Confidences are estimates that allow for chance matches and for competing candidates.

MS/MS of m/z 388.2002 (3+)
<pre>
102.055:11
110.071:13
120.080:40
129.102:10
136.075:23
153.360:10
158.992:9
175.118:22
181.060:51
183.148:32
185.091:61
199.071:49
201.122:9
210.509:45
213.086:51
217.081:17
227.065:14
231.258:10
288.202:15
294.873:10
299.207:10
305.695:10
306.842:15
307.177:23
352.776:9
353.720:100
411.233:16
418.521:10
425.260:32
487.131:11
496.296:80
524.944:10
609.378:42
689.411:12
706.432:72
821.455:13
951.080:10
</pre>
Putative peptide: EDPDPLAHIR
Match confidence: confident
Other candidates: -
Elemental formula: C50H79N15O17 | Theoretical neutral mass: 1161.5778 Da | Mass error: +0.8 ppm | Explained intensity: 60% | Bonds covered: 8 of 9 | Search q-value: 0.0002 | Neutral mass: 1161.579 Da | Order not shown by the fragments: E1-D2
Assignments:
| m/z | ion |
|---|---|
| 353.720 | y6 2+ |
| 496.296 | y4 |
| 706.432 | y6 |
| 185.091 | DP-CO internal |
| 213.086 | DP internal |
| 609.378 | y5 |
| 425.260 | y3 |
| 175.118 | y1 |
| 217.081 | a2 |
| 411.233 | y7 2+ |
| 288.202 | y2 |
| 306.842 | y8 3+ |
| 227.065 | b2-H2O |
| 110.071 | imm. H |
| 821.455 | y7 |
| 689.411 | y6-NH3 |
| 102.055 | a1 |

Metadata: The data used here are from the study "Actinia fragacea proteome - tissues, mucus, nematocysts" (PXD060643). This one is from Actinia fragacea. Protease used: trypsin. The data come from Q Exactive HF.